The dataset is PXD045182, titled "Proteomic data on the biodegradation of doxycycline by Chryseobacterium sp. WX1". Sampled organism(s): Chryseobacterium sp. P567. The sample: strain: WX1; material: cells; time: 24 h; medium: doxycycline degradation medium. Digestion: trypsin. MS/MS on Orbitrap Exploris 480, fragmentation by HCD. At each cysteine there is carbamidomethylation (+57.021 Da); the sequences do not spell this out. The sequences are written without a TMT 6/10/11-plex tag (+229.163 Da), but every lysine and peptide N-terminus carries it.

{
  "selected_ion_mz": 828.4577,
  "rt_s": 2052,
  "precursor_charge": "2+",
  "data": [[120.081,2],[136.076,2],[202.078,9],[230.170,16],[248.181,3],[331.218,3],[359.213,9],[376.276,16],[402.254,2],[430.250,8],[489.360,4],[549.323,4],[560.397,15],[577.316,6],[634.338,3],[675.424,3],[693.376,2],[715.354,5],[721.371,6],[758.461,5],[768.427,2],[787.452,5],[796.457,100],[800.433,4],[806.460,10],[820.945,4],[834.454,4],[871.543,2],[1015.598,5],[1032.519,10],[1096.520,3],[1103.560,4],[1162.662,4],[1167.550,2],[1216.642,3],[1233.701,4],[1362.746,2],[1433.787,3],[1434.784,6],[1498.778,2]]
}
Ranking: {"EAFGSIM(+15.99)DAIK": 0.99}
Mods: oxidation on M7 | Chemical formula: C68[13C]8H124N14[15N]2O22S | Intensity explained: 85% | Bond coverage: 10 of 10 | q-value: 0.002 | Precursor neutral mass: 1654.901 Da
Peak assignments:
y1: 376.28
y2: 489.36
y3: 560.40
y4: 675.42
b1: 359.21
b2: 430.25
b3: 577.32
b4: 634.34
b5: 721.37
b6: 834.45
b8: 1096.52
b9: 1167.55
y5-CH4SO: 758.46
y6-CH4SO: 871.54
y8-CH4SO: 1015.60
y9-CH4SO: 1162.66
y10-CH4SO: 1233.70
b8-CH4SO: 1032.52
b9-CH4SO: 1103.56
b10-CH4SO: 1216.64
a1: 331.22
a2: 402.25
a3: 549.32
a5: 693.38
a6: 806.46
parent-CH4SO++: 796.46
imm F: 120.08
intact tag: 230.17